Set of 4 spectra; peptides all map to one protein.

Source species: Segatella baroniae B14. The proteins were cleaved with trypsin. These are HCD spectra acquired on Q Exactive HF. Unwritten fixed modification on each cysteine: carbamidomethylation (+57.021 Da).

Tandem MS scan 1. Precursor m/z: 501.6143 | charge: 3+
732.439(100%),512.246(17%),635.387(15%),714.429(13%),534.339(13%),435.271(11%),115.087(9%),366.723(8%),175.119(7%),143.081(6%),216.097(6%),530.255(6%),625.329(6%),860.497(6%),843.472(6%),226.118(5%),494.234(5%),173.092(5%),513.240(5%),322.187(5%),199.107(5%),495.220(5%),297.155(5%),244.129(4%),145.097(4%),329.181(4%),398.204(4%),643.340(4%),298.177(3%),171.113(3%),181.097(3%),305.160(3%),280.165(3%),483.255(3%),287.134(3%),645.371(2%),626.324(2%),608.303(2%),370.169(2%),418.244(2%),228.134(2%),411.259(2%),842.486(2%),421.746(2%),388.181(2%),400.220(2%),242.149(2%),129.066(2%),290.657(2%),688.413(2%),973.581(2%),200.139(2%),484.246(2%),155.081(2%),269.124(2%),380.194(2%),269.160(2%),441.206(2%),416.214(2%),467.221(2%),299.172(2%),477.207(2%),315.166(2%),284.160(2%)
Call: AATATNLQPTVLFR (99%)
What each peak is: {"115.087": "a2", "143.081": "b2", "145.097": "AT-28 internal", "155.081": "AT-18 internal", "171.113": "PT-28 internal", "173.092": "AT internal", "175.119": "y1", "181.097": "PT-18 internal", "199.107": "PT internal", "200.139": "NL-28 internal", "216.097": "TN internal", "226.118": "b3-18", "228.134": "NL internal", "242.149": "LQ internal", "244.129": "b3", "269.124": "ATN-18 internal", "280.165": "PTV-18 internal", "287.134": "ATN internal", "297.155": "b4-18", "298.177": "PTV internal", "305.160": "y2-17", "315.166": "b4", "322.187": "y2", "329.181": "TNL internal", "366.723": "y6^2+", "388.181": "TATN internal", "398.204": "b5-18", "400.220": "ATNL internal", "411.259": "PTVL internal", "416.214": "b5", "418.244": "y3-17", "421.746": "y7-18^2+", "435.271": "y3", "512.246": "b6-18", "530.255": "b6", "534.339": "y4", "625.329": "b7-18", "635.387": "y5", "643.340": "b7", "714.429": "y6-18", "732.439": "y6", "842.486": "y7-18", "843.472": "y7-17", "860.497": "y7", "973.581": "y8"}

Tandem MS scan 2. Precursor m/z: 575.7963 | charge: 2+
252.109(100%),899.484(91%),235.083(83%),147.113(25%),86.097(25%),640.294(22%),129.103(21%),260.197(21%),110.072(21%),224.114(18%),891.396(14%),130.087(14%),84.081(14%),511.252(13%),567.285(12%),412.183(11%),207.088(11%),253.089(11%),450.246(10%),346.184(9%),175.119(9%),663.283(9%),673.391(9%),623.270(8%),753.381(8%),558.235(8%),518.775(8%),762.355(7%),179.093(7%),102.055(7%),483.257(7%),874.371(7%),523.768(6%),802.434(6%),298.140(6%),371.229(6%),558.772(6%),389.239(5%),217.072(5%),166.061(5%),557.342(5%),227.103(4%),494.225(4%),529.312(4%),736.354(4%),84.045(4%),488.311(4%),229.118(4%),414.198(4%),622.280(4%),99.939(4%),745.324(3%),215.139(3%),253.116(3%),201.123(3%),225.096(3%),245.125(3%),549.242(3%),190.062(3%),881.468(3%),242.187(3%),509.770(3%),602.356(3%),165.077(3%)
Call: NHPEANVEIK (99%)
What each peak is: {"84.045": "imm E-18", "84.081": "imm K-17", "86.097": "imm L/I", "102.055": "imm E", "110.072": "imm H", "129.103": "y1-18", "130.087": "y1-17", "147.113": "y1", "201.123": "VE-28 internal", "224.114": "a2", "227.103": "PE internal", "229.118": "VE internal", "235.083": "b2-17", "242.187": "y2-18", "252.109": "b2", "260.197": "y2", "298.140": "PEA internal", "371.229": "y3-18", "389.239": "y3", "412.183": "PEAN internal", "414.198": "EANV internal", "450.246": "y8^2+", "488.311": "y4", "509.770": "y9-18^2+", "511.252": "PEANV internal", "518.775": "y9^2+", "549.242": "b5", "567.285": "precursor-17^2+", "602.356": "y5", "640.294": "PEANVE internal", "663.283": "b6", "673.391": "y6", "745.324": "b7-17", "762.355": "b7", "802.434": "y7", "874.371": "b8-17", "881.468": "y8-18", "891.396": "b8", "899.484": "y8"}

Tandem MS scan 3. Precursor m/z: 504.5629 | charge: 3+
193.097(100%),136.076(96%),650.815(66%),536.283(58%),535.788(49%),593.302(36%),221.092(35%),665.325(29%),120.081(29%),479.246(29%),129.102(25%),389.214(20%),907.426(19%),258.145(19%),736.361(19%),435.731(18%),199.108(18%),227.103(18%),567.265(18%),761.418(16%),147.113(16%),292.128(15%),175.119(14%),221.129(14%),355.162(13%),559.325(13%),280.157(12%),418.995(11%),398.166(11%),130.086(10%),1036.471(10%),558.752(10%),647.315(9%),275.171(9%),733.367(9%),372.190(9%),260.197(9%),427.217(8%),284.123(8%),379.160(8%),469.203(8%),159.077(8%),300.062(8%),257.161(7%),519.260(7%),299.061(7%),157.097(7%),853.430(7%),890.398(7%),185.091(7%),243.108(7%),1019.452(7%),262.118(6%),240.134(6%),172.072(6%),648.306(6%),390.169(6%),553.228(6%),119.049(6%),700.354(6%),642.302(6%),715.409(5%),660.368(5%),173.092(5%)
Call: GYASPEGNAEFNQK (99%)
What each peak is: {"120.081": "imm F", "129.102": "y1-18", "130.086": "y1-17", "136.076": "imm Y", "147.113": "y1", "157.097": "SP-28 internal", "159.077": "AS internal", "172.072": "GN internal", "185.091": "SP internal", "193.097": "a2", "199.108": "PE-28 internal", "221.092": "b2", "227.103": "PE internal", "243.108": "NQ internal", "257.161": "y2-18", "258.145": "y2-17", "262.118": "FN internal", "275.171": "y2", "284.123": "PEG internal", "292.128": "b3", "372.190": "y3-17", "379.160": "b4", "389.214": "y3", "398.166": "PEGN internal", "469.203": "PEGNA internal", "519.260": "y4-17", "536.283": "y4", "558.752": "y10-17^2+", "567.265": "y10^2+", "647.315": "y5-18", "665.325": "y5", "736.361": "y6", "890.398": "y8-17", "907.426": "y8", "1036.471": "y9"}

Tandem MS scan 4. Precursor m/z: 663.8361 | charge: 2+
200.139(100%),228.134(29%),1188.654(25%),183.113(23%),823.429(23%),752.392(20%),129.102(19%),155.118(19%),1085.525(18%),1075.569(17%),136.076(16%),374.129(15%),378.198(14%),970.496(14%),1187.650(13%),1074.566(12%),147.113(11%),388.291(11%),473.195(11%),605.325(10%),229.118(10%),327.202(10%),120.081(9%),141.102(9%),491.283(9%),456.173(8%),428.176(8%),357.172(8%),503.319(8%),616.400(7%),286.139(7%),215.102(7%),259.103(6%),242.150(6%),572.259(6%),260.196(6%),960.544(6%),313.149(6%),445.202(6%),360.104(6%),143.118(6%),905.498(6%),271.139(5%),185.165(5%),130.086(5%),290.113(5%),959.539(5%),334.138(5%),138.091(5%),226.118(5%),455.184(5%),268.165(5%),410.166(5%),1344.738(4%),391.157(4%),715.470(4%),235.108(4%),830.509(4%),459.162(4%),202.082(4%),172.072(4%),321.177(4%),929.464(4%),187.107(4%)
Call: AGIDFAFNLGSSK (99%)
What each peak is: {"120.081": "imm F", "129.102": "y1-18", "130.086": "y1-17", "147.113": "y1", "242.150": "b3", "286.139": "GID internal", "321.177": "y3", "334.138": "DFA internal", "378.198": "y4", "491.283": "y5", "605.325": "y6", "752.392": "y7", "823.429": "y8", "970.496": "y9", "1085.525": "y10"}
Looks chimeric with: NLVDSNGVIDEDVLDKLK, 3+, precursor 662.68. Ions: b2 228.134, y2 260.196, b3 327.202, y3 388.291, y4 503.319, y5 616.400, y6 715.470, y8 959.539, y9 1074.566, y10 1187.650

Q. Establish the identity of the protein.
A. Putative immunoreactive 43 kDa antigen PG32 (PBR_2501, D8DZE1).

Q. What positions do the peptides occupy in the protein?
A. AGIDFAFNLGSSK (147-159), AATATNLQPTVLFR (266-279), NHPEANVEIK (302-311), GYASPEGNAEFNQK (312-325).

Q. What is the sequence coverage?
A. 51 of 378 residues (13%).